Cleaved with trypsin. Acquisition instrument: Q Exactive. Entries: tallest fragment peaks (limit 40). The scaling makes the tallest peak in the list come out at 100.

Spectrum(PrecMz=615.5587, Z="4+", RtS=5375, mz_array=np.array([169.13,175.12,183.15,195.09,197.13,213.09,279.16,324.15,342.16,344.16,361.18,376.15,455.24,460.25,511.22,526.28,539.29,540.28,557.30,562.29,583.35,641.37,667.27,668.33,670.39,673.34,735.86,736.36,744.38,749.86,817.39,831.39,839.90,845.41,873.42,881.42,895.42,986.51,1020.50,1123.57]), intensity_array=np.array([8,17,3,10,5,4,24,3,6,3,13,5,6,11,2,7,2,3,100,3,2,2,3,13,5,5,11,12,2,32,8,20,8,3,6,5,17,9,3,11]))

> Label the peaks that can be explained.
169.13 internal-PV-CO | 175.12 y1 | 195.09 b2 | 197.13 internal-PV | 213.09 internal-PD | 279.16 y5^2 | 324.15 b3-H2O | 342.16 b3 | 344.16 y3-NH3 | 361.18 y3 | 376.15 internal-PDY | 455.24 b4 | 460.25 y4 | 526.28 b5 | 539.29 y5-H2O | 540.28 y5-NH3 | 557.30 y5 | 562.29 b10^2 | 667.27 internal-PDYYQ | 668.33 b12^2 | 670.39 y6 | 673.34 b6 | 744.38 b7 | 749.86 b13^2 | 831.39 b14^2 | 873.42 b8 | 895.42 b15^2 | 986.51 b9 | 1123.57 b10

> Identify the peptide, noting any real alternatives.
1. HGFLAFAEIHPDYYQIPVADR - 99%